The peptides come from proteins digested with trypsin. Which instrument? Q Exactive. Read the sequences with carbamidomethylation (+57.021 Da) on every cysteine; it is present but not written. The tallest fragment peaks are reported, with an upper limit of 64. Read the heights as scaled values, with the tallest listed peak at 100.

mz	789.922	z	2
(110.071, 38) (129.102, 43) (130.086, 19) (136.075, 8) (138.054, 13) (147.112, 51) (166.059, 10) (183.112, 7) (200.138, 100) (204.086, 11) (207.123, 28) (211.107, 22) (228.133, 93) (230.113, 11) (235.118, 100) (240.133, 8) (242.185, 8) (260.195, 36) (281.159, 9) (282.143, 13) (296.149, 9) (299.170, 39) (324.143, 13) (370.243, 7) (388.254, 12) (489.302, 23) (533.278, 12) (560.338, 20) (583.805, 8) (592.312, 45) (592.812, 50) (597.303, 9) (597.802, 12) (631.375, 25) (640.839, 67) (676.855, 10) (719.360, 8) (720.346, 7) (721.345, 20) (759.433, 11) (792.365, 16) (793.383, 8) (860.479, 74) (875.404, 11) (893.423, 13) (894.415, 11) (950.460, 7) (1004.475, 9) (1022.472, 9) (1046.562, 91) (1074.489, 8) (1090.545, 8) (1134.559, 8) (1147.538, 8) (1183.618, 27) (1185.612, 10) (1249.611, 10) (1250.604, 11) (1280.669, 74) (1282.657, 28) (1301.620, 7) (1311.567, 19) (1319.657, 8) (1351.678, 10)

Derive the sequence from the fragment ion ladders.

The precursor m/z of 789.922 at charge 2+ translates to a neutral mass of 1577.829 Da.

Beginning at water plus a proton (19.018), read the y ions from the C-terminus:
y1 147.112: +128.094 = K
y2 260.195: +113.083 = L/I
y3 388.254: +128.059 = Q
y4 489.302: +101.048 = T
y5 560.338: +71.036 = A
y6 631.375: +71.037 = A
y7 759.433: +128.058 = Q
y8 860.479: +101.046 = T
y9 1046.562: +186.083 = W
y10 1183.618: +137.056 = H
y11 1280.669: +97.051 = P
MH+ minus the last y ion: 298.17 = residues left unassigned

In the b series, reading runs from the N-terminus and begins at a proton (1.007):
b2 228.133: +227.126 = a gap that fits A + R, or L/I + N, or Q + V (order open)
b3 299.170: +71.037 = A
b5 533.278: +234.108 = a gap that fits A + Y, or F + S, or H + P (order open)
b6 719.360: +186.082 = W
b? 1090.545: +371.185 = residues left unassigned

Partial sequence: (227.126 Da)APHWTQAATQLK. I and L are not distinguished.

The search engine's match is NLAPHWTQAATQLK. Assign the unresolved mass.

The gap of 227.126 is NL, calculated 227.127.
The peptide's calculated mass is 1577.831 Da.

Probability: 99%
Matched peaks: 110.071 (Imm-H); 129.102 (y1-H2O); 130.086 (y1-NH3); 147.112 (y1); 200.138 (a2); 207.123 (internal PH-CO); 211.107 (b2-NH3); 228.133 (b2); 230.113 (internal TQ); 235.118 (internal PH); 242.185 (y2-H2O); 260.195 (y2); 281.159 (b3-H2O); 282.143 (b3-NH3); 296.149 (internal HW-CO); 299.170 (b3); 324.143 (internal HW); 370.243 (y3-H2O); 388.254 (y3); 489.302 (y4); 533.278 (b5); 560.338 (y5); 592.312 (y10^2); 592.812 (y10^2 isotope); 631.375 (y6); 640.839 (y11^2); 719.360 (b6); 759.433 (y7); 860.479 (y8); 1046.562 (y9); 1090.545 (b10); 1183.618 (y10); 1280.669 (y11)